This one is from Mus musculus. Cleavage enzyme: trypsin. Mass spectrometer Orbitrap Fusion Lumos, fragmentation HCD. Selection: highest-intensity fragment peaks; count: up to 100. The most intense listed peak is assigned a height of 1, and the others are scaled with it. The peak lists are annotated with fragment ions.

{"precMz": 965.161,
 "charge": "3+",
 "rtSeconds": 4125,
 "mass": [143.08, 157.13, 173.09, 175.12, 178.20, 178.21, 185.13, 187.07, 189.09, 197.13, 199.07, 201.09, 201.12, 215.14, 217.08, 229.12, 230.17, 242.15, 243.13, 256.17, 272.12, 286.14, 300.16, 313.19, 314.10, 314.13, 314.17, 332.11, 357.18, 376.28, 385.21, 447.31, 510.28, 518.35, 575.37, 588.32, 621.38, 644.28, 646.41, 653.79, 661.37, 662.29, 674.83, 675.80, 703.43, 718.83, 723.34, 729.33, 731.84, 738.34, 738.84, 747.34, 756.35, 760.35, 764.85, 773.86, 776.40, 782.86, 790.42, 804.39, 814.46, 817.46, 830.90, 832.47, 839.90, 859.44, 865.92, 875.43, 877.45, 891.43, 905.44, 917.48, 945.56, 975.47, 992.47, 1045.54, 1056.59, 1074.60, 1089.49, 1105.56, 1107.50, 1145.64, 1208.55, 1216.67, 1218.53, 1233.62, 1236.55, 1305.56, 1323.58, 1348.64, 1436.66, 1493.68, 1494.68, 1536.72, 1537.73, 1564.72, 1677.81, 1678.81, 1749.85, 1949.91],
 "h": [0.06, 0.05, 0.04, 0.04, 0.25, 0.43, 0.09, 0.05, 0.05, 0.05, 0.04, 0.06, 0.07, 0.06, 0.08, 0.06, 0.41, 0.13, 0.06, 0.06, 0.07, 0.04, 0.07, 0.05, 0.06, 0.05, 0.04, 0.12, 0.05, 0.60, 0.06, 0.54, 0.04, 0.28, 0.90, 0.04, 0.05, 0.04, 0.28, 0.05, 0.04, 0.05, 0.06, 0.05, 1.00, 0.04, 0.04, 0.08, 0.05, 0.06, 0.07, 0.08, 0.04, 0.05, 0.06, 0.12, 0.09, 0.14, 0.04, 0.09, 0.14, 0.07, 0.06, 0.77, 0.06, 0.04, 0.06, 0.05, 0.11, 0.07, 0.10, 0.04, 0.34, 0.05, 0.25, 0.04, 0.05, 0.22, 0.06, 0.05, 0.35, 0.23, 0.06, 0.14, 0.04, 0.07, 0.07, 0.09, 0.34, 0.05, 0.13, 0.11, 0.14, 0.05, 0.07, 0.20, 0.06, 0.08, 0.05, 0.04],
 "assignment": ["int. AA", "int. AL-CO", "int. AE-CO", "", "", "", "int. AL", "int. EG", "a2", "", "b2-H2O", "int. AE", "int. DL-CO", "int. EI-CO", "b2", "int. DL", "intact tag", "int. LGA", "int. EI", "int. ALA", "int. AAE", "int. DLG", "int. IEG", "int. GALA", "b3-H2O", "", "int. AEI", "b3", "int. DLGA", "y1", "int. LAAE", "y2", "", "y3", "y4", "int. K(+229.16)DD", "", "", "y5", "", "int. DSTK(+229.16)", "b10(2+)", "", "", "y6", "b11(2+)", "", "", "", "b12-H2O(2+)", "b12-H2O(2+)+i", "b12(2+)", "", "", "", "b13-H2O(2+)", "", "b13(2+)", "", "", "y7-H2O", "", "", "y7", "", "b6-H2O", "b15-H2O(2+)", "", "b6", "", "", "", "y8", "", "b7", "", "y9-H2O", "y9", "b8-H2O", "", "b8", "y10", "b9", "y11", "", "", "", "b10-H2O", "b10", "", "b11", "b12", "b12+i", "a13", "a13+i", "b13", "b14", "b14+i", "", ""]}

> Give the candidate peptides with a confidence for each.
SEDSTK(+229.16)DDTDLGALAAEIEGAGAAK(+229.16), probability 99%

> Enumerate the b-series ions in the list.
b2, b3, b6, b7, b8, b9, b10, b11, b12, b13 and b14.

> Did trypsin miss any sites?
1 altogether: after K6.

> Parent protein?
Eukaryotic translation initiation factor 5B (Eif5b, Q05D44), residues 9 to 33.

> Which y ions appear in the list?
y1, y2, y3, y4, y5, y6, y7, y8, y9, y10 and y11.